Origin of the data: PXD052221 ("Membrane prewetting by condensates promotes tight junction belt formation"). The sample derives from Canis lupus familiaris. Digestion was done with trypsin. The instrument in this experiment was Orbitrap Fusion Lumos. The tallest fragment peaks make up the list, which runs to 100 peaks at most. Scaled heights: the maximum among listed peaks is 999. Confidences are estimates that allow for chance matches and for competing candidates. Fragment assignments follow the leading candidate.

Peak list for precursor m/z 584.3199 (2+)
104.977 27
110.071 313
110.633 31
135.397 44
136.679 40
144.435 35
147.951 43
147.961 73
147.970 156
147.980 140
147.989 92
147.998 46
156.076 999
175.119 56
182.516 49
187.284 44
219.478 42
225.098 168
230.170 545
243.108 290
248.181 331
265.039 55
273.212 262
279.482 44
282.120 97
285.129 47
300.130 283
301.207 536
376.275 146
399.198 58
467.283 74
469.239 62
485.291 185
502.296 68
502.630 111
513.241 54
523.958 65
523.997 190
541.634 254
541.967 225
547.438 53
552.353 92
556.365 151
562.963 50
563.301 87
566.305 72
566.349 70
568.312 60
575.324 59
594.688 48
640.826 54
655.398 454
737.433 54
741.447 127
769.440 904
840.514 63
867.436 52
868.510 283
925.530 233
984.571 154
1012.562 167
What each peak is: [(156.076, "y1 +H"), (243.108, "y2 +S"), (300.130, "y3 +G"), (399.198, "y4 +V"), (513.241, "y5 +N"), (867.436, "y9"), (301.207, "b1 +(+229.16)-A"), (485.291, "b3 +PS"), (655.398, "b5 +VA"), (769.440, "b6 +N"), (868.510, "b7 +V"), (925.530, "b8 +G"), (1012.562, "b9 +S"), (225.098, "y2-H2O"), (282.120, "y3-H2O"), (467.283, "b3-H2O"), (566.349, "b4-H2O"), (273.212, "a1"), (741.447, "a6"), (840.514, "a7"), (984.571, "a9"), (469.239, "internal-PSVAN"), (568.312, "internal-PSVANV"), (110.071, "Imm-H"), (230.170, "tag ion")]
Peptide: (+229.16)-APSVANVGSH
Reliability: 99%
Other contenders: none in contention
Chemical formula: C47[13C]4H83N14[15N]O16 | Monoisotopic mass: 1166.6247 Da | Precursor error: +0.5 ppm | Share of listed intensity explained: 67% | Backbone bonds with an ion: 7 of 9 | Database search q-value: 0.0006 | Observed mass: 1166.625 Da | Termini: one end was not made by the enzyme | Order not fixed by the main ion series: P2-S3, V4-A5